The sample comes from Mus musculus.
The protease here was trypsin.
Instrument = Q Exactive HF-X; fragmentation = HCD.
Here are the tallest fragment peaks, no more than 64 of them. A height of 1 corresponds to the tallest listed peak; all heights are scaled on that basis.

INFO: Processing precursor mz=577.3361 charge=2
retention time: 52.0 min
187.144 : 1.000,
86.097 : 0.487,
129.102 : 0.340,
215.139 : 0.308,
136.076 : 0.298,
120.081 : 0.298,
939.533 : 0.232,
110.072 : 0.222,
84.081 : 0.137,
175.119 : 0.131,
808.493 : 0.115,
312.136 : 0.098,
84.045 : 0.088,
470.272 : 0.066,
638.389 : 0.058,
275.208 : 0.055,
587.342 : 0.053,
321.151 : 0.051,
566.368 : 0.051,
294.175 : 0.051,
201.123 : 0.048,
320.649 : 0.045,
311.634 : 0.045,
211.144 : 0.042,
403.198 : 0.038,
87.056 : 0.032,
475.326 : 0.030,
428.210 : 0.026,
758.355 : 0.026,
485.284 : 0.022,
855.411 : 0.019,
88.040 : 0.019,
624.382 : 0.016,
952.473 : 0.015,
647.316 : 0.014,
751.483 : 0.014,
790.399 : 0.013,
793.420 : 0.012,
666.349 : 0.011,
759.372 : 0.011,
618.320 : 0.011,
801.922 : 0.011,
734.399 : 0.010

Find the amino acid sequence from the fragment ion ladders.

The precursor has m/z 577.3361 and charge 2+, which gives a neutral mass of 1152.658 Da.

From the C-terminus, the y series, with water plus one proton (19.018) as its origin:
y2 275.208: +256.190 = perhaps K + K
y4 475.326: +200.118 = possibly L/I + S, or T + V
y5 638.389: +163.063 = Y
y7 808.493: +170.104 = possibly A + V, or G + L/I
y8 939.533: +131.040 = M
Difference between MH+ and the last y ion: 214.13 = possibly L/I + T

b series, reading in from the N-terminus, initial value a proton (1.007):
b2 215.139: +214.132 = possibly L/I + T
b4 403.198: +188.059 = possibly G + M

The complement of y 808.493 lies 57.02 from b 403.198: G
The complement of y 638.389 lies 113.09 from b 403.198: L/I

Partial sequence: [214.132]MGLY[200.118][256.190]. Any L could be I.

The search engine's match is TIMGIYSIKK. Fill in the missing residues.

- TI: calculated 214.132, observed 214.132
- SI: calculated 200.116, observed 200.118
- KK: calculated 256.190, observed 256.190
The whole peptide comes to 1152.658 Da, against 1152.658 measured.

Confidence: 0.99
Peak annotations:
m/z 84.081: Imm-K-NH3
m/z 86.097: Imm-L/I
m/z 129.102: y1-H2O
m/z 136.076: Imm-Y
m/z 187.144: a2
m/z 201.123: int SI
m/z 215.139: b2
m/z 275.208: y2
m/z 403.198: b4
m/z 470.272: y8++
m/z 475.326: y4
m/z 638.389: y5
m/z 808.493: y7
m/z 939.533: y8